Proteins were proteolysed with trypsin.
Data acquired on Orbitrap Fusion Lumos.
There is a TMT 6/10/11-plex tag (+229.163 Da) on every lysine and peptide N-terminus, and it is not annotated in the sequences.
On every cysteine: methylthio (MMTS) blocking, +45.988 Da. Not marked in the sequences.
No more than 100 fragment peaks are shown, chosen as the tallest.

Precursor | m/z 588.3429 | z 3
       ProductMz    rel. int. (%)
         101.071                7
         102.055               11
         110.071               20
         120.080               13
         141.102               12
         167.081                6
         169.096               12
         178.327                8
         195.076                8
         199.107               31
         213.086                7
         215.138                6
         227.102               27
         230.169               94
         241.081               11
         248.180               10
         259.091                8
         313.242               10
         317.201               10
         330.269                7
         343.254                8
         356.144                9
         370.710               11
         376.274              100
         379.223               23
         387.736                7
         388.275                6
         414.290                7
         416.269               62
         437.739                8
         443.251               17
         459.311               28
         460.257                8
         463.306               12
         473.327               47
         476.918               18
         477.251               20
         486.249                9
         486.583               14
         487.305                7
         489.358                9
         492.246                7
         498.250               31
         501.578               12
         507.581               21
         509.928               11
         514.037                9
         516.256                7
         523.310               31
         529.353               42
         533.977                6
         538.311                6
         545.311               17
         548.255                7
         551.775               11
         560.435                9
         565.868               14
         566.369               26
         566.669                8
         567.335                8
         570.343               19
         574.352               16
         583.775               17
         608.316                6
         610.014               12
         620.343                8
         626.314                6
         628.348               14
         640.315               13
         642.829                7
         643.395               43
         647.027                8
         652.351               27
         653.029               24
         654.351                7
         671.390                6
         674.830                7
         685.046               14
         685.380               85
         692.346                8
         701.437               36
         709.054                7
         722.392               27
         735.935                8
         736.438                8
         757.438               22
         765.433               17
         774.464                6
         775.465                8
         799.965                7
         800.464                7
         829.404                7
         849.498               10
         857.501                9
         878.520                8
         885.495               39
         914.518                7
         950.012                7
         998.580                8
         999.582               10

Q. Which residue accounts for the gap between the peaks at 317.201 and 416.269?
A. Gap 99.068: valine (V), residue mass 99.068.

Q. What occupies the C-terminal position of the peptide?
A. Lysine [K].

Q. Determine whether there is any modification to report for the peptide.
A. Yes, it has oxidation on M10.

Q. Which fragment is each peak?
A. Imm-Q (101.07); Imm-E (102.06); intact tag (230.17); b1 (317.20); y1 (376.27); a2 (388.28); b2 (416.27); y2-CH4SO (459.31); y2 (523.31); b3 (529.35); b4 (643.40); y3 (652.35); y4-CH4SO (701.44); b5 (757.44); y4 (765.43); a6 (857.50); y5 (878.52); b6 (885.50); b7 (998.58); b7 iso1 (999.58)

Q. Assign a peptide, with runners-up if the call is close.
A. SVLNNQLLEM[Oxidation]K 99%